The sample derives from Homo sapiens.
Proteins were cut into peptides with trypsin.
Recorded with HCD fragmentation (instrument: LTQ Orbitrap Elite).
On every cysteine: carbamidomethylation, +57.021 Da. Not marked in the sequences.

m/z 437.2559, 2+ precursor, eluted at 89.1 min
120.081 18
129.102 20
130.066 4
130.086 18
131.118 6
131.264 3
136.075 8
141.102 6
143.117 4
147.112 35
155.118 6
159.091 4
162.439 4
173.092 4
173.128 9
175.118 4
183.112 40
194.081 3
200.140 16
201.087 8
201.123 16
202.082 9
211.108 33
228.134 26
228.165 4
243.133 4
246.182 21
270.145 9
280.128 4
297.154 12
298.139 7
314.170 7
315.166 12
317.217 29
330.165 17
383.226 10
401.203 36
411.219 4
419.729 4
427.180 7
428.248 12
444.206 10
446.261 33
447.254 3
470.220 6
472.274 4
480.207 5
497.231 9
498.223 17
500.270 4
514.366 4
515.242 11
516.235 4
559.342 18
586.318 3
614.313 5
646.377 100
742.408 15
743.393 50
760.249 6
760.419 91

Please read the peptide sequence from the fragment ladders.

The precursor ion at m/z 437.2559 carries charge 2+, so its neutral mass is 872.497 Da.

For the y series, read from the C-terminus and start from water plus a proton (19.018):
y1 147.112: +128.094 = K
y2 246.182: +99.070 = V
y3 317.217: +71.035 = A
y4 446.261: +129.044 = E
y5 559.342: +113.081 = L/I
y6 646.377: +87.035 = S
y7 760.419: +114.042 = N
The last y ion falls 113.09 short of MH+, which corresponds to L/I

b series | from N-terminus | start H+ (1.007):
b2 228.134: +227.127 = a gap that may be A + R, or L/I + N, or Q + V (this step gives no order)
b3 315.166: +87.032 = S
b4 428.248: +113.082 = L/I

Matched to LNSLEAVK, 872.497 Da calc. The mass differences alone cannot distinguish L from I.

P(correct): 99%
Interpreted peaks: 129.102 -> y1-H2O, 130.086 -> y1-NH3, 147.112 -> y1, 173.092 -> internal EA-CO, 173.128 -> internal SL-CO, 183.112 -> internal SL-H2O, 200.140 -> a2, 201.087 -> internal EA, 201.123 -> internal SL, 202.082 -> internal NS, 211.108 -> b2-NH3, 228.134 -> b2, 243.133 -> internal LE, 246.182 -> y2, 297.154 -> b3-H2O, 298.139 -> b3-NH3, 314.170 -> internal LEA, 315.166 -> b3, 317.217 -> y3, 330.165 -> internal SLE, 401.203 -> internal SLEA, 411.219 -> b4-NH3, 428.248 -> b4, 444.206 -> internal NSLE, 446.261 -> y4, 559.342 -> y5, 646.377 -> y6, 742.408 -> y7-H2O, 743.393 -> y7-NH3, 760.419 -> y7